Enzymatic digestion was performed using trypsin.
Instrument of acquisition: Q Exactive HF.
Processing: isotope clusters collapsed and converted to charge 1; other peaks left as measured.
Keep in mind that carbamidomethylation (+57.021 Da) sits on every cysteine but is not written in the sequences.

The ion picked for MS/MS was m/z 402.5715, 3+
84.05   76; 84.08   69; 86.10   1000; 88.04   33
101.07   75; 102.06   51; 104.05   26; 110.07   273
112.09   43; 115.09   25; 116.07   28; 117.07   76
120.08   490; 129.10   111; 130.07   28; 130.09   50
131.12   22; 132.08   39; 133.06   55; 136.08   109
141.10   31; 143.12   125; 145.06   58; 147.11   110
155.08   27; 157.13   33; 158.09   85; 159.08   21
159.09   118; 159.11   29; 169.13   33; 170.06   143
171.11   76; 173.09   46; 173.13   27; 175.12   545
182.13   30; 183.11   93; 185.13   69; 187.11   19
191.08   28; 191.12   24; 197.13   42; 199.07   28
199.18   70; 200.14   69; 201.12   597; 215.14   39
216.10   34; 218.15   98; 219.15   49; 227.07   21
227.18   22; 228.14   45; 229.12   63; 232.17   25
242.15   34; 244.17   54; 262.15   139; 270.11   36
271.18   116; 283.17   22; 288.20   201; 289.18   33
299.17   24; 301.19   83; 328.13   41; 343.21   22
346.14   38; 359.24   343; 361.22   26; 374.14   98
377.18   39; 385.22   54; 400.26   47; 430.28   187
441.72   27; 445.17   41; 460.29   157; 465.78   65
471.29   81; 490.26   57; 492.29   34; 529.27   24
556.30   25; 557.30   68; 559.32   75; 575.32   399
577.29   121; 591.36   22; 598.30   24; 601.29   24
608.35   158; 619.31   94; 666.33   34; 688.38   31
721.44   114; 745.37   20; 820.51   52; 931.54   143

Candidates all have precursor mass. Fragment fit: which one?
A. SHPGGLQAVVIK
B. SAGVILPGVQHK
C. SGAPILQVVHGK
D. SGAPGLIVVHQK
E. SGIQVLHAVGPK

E, sequence SGIQVLHAVGPK.

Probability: 99%
Fragment ions: 84.05 is immonium Q-NH3; 84.08 is immonium K-NH3; 86.10 is immonium L/I; 101.07 is immonium Q; 110.07 is immonium H; 117.07 is a2; 129.10 is y1-H2O; 130.09 is y1-NH3; 145.06 is b2; 147.11 is y1; 228.14 is int. AVG; 244.17 is y2; 299.17 is int. GIQ; 301.19 is y3; 361.22 is y7++; 400.26 is y4; 471.29 is y5; 608.35 is y6; 721.44 is y7; 820.51 is y8; 931.54 is y9-NH3